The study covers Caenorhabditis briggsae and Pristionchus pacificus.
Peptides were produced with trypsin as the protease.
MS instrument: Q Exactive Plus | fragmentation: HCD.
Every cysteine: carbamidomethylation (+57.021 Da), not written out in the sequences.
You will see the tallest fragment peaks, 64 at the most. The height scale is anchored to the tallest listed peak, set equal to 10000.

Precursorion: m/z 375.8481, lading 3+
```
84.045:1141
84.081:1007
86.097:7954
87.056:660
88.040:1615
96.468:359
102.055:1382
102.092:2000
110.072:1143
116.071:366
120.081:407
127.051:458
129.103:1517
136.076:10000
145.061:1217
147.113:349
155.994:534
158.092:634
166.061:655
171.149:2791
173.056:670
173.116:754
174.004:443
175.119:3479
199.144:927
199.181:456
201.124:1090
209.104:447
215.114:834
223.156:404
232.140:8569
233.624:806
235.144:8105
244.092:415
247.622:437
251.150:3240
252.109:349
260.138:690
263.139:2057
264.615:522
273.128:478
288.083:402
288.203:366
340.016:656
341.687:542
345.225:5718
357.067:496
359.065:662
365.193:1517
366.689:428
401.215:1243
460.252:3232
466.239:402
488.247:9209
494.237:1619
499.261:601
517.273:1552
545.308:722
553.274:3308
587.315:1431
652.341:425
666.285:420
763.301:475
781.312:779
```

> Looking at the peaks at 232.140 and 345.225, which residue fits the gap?
The spacing comes out at 113.085. That corresponds to leucine or isoleucine (L/I), residue mass 113.084.

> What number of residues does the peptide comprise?
The peptide is 10 residues long.

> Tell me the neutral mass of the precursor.
1124.522 Da, which is the difference m/z − 1.00728 multiplied by 3.

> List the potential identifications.
  LHNEN(deam)GDLGR (prob. 99%)

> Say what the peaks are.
[(84.05, "imm(E-H2O)"), (86.10, "imm(L/I)"), (87.06, "imm(N)"), (88.04, "imm(D)"), (102.06, "imm(E)"), (110.07, "imm(H)"), (145.06, "internal N(deam)G-CO"), (158.09, "y1-NH3"), (173.06, "internal N(deam)G"), (173.12, "y3^2"), (175.12, "y1"), (215.11, "y2-NH3"), (223.16, "a2"), (232.14, "y2"), (244.09, "internal NE"), (247.62, "b4^2"), (251.15, "b2"), (252.11, "internal HN"), (288.08, "internal N(deam)GD"), (345.23, "y3"), (365.19, "b3"), (460.25, "y4"), (466.24, "a4"), (494.24, "b4"), (499.26, "y5-H2O"), (517.27, "y5"), (666.29, "b6"), (763.30, "b7-H2O"), (781.31, "b7")]

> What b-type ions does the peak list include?
b2, b3, b4, b6 and b7.

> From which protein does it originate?
Unc-54 (WBGene00117763, A0A2A6B7G8, Pristionchus pacificus), residues 1299 to 1308.

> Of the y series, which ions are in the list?
y1, y2, y3, y4 and y5.

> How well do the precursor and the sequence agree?
Against the calculated m/z of 375.8476, the error is +1.3 ppm.